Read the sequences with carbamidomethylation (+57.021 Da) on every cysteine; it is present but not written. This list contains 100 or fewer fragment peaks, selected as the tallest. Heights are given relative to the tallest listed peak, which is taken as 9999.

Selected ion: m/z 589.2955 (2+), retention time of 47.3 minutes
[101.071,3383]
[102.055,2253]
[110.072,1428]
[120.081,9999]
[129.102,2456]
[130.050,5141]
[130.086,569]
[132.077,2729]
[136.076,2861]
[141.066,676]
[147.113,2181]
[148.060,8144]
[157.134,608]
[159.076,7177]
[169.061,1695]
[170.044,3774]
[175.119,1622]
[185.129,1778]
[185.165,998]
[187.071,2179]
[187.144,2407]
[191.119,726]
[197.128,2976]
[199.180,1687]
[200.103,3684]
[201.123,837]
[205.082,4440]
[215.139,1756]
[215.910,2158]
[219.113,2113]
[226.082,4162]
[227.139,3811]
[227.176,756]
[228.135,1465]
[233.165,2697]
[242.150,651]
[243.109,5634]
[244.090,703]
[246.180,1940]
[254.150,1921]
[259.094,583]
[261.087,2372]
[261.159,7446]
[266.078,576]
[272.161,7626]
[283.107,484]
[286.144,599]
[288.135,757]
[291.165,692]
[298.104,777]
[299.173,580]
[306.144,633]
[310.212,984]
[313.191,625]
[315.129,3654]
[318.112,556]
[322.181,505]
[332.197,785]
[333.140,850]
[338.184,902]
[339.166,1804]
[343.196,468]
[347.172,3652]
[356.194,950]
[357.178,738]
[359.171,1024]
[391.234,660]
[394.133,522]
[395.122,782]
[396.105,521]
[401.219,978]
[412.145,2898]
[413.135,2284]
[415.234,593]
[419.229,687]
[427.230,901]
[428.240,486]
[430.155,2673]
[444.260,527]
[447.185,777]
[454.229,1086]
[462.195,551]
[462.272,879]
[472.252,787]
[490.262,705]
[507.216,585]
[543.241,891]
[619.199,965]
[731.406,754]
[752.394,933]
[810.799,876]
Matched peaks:
mz,ion
101.071,imm. Q
102.055,imm. E
120.081,imm. F
130.050,y1-H2O
141.066,b2-H2O
148.060,y1
159.076,b2
187.071,y2-H2O
205.082,y2
254.150,b3-H2O
272.161,b3
315.129,y3-H2O
332.197,internal-ALF
333.140,y3
347.172,internal-FAQ
356.194,internal-QIN
391.234,a4
401.219,b4-H2O
419.229,b4
427.230,internal-AQIN
430.155,y4-NH3
447.185,y4
462.272,a5
472.252,b5-H2O
490.262,b5
543.241,y5-NH3
731.406,b7
Sequence: SALFAQINQGE
Reliability: very strong, 99%
Next best: none found
Formula: C51H80N14O18
Share of listed intensity explained: 42%
Termini: one end was not made by the enzyme
Order not shown by the fragments: S1-A2, Q6-I7

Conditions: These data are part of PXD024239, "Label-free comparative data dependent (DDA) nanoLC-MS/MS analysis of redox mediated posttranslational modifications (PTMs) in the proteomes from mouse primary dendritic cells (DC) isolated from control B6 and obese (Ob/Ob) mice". Organism of origin: Mus musculus. The protease used was trypsin. These spectra were measured on Q Exactive HF.